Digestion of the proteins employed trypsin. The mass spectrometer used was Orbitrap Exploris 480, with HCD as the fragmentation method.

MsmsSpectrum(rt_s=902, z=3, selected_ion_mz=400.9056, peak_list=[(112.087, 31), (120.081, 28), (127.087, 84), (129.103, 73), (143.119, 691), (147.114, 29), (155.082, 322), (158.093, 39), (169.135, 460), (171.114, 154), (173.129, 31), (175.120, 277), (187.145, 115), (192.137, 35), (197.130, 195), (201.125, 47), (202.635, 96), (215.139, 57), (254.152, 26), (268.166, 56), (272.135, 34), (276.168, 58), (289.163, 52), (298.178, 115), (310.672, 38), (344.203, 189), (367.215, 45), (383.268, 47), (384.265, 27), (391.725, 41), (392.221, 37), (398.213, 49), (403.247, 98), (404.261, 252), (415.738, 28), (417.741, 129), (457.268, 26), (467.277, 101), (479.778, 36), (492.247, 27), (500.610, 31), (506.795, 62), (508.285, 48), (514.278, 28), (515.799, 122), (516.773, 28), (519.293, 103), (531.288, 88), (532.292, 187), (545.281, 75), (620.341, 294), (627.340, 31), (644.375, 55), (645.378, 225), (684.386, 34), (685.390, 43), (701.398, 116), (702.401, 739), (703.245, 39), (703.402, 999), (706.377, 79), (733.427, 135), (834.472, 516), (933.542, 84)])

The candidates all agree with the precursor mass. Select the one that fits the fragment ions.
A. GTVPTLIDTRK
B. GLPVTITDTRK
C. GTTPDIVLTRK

The answer is GLPVTITDTRK, option B.

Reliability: 99%
Peaks accounted for:
  147.114 y1 +K
  404.261 y3 +TR
  202.635 y3++
  519.293 y4 +D
  620.341 y5 +T
  310.672 y5++
  733.427 y6 +I
  367.215 y6++
  834.472 y7 +T
  417.741 y7++
  933.542 y8 +V
  467.277 y8++
  515.799 y9++ +P
  344.203 y9+++
  171.114 b2 +GL
  268.166 b3 +P
  129.103 y1-H2O
  506.795 y9-H2O++
  143.119 a2
  298.178 int PVT
  627.340 int PVTITD
  112.087 imm(R-NH3)